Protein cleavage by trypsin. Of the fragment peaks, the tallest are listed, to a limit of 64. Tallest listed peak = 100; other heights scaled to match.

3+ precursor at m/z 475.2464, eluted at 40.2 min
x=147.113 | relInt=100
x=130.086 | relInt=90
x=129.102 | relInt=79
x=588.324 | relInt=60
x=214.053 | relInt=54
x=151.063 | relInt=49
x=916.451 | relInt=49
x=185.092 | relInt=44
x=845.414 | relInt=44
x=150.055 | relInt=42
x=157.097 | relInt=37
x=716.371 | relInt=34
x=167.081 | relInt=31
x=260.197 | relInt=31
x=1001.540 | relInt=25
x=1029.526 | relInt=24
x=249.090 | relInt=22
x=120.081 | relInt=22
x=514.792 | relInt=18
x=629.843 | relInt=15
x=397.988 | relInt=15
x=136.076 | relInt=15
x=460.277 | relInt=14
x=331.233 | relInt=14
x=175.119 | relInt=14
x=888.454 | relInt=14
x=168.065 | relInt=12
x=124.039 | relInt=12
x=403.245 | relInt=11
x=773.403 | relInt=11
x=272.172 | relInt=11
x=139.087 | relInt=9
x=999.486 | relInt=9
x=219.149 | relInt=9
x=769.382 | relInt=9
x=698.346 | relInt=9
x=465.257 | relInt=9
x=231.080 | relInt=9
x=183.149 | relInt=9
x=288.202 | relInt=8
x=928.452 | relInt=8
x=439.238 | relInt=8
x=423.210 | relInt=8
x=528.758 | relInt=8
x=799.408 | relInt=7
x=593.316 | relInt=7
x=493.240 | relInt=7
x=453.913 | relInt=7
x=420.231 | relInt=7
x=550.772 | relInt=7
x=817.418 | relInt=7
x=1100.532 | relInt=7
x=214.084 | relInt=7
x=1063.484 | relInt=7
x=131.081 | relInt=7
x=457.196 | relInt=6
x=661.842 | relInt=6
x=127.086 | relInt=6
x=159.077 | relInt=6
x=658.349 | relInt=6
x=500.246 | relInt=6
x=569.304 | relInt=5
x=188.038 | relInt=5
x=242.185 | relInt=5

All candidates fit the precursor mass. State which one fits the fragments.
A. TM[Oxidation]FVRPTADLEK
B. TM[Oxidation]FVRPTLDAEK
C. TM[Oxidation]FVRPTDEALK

TM[Oxidation]FVRPTDEALK, candidate C. Matched b and y ions stand at 7 for A, 7 for B and 10 for C.

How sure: 99%
Labelled peaks: 147.11 -> y1, 130.09 -> y1-NH3, 129.10 -> y1-H2O, 588.32 -> y10 2+, 185.09 -> b2-CH4SO, 260.20 -> y2, 249.09 -> b2, 120.08 -> imm. F, 514.79 -> y9 2+, 629.84 -> y11-CH4SO 2+, 460.28 -> y4, 331.23 -> y3, 403.25 -> internal FVR, 773.40 -> y7, 465.26 -> y8 2+, 231.08 -> b2-H2O, 453.91 -> parent-CH4SO 3+, 1100.53 -> b10-CH4SO, 661.84 -> y11 2+, 242.19 -> y2-H2O